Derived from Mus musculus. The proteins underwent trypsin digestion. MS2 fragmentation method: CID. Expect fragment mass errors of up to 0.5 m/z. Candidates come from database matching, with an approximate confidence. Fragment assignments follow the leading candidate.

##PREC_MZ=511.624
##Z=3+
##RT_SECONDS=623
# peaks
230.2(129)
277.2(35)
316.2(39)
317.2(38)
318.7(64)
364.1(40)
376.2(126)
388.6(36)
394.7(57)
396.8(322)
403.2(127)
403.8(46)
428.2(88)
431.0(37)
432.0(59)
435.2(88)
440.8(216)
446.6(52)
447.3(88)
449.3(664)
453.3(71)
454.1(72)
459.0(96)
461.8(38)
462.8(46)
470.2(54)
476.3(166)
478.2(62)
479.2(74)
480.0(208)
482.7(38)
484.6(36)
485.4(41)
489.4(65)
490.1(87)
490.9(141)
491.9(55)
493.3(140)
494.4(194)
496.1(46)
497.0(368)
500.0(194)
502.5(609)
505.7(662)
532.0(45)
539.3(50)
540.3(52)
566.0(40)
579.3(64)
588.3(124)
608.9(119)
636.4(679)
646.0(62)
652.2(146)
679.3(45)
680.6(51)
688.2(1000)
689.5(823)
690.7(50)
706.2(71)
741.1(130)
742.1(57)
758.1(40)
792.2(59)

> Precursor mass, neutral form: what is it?
Result 1531.850 Da; calc: (m/z − 1.00728) × 3.

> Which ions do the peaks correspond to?
376.2 -> y(1), 396.8 -> y(4) 2+, 449.3 -> b(6) 2+, 490.1 -> y(6) 2+, 505.7 -> precursor-H2O 3+, 539.3 -> y(2), 540.3 -> y(7) 2+, 579.3 -> b(8) 2+, 608.9 -> y(8) 2+, 636.4 -> y(3)

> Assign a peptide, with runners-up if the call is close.
[TMT6plex]-SHTGERPYK[TMT6plex] 0.99

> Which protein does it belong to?
BCL11 transcription factor A (Bcl11a, Q9QYE3), residues 763 to 771 (shared; other genes: 4).

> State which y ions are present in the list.
y1, y2, y3, y4, y6, y7 and y8.